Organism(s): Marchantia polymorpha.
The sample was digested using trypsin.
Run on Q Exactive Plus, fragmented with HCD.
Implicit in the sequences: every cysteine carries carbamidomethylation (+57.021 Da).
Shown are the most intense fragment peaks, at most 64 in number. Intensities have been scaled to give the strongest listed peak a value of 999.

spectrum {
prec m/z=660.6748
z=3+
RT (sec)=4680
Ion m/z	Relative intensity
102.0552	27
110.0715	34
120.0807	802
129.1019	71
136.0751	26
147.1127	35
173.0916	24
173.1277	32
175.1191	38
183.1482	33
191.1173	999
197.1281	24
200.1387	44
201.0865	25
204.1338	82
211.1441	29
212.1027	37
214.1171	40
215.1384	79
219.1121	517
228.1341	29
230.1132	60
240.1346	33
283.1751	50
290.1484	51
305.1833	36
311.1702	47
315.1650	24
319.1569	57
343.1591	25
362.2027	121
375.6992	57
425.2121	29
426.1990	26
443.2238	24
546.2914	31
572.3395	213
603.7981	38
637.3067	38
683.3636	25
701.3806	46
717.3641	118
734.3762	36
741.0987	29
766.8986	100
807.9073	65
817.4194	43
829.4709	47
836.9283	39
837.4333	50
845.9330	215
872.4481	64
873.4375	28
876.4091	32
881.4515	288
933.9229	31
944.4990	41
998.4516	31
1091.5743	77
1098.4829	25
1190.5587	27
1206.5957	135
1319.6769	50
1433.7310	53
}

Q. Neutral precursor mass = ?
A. Result 1979.003 Da; calc: (m/z − 1.00728) × 3.

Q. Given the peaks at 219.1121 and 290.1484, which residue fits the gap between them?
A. Gap 71.0363: alanine (A), residue mass 71.0371.

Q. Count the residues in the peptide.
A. Peptide length = 19 residues.

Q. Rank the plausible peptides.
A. AFAGTVNIDFDKEPIGTGK, probability 99%

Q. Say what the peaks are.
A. 102.0552 immonium E | 120.0807 immonium F | 129.1019 y1-H2O | 147.1127 y1 | 173.0916 y4-NH3^2 | 183.1482 internal PI-CO | 191.1173 a2 | 200.1387 internal NI-CO | 204.1338 y2 | 211.1441 internal PI | 212.1027 internal AGT-H2O | 214.1171 internal VN | 219.1121 b2 | 228.1341 internal NI | 230.1132 internal AGT | 290.1484 b3 | 305.1833 y3 | 315.1650 internal TVN | 343.1591 internal NID | 362.2027 y4 | 546.2914 y10^2 | 572.3395 y6 | 603.7981 y11^2 | 683.3636 y7-H2O | 701.3806 y7 | 717.3641 y13^2 | 766.8986 y14^2 | 817.4194 y15^2 | 829.4709 y8 | 836.9283 y16-H2O^2 | 837.4333 y16-H2O^2 13C | 845.9330 y16^2 | 872.4481 y17-H2O^2 | 881.4515 y17^2 | 944.4990 y9 | 1091.5743 y10 | 1206.5957 y11 | 1319.6769 y12 | 1433.7310 y13

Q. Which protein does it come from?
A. aconitate hydratase (AXG93_1409s1050, A0A176WHX0), residues 799 to 817.

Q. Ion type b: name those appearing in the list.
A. b2 and b3.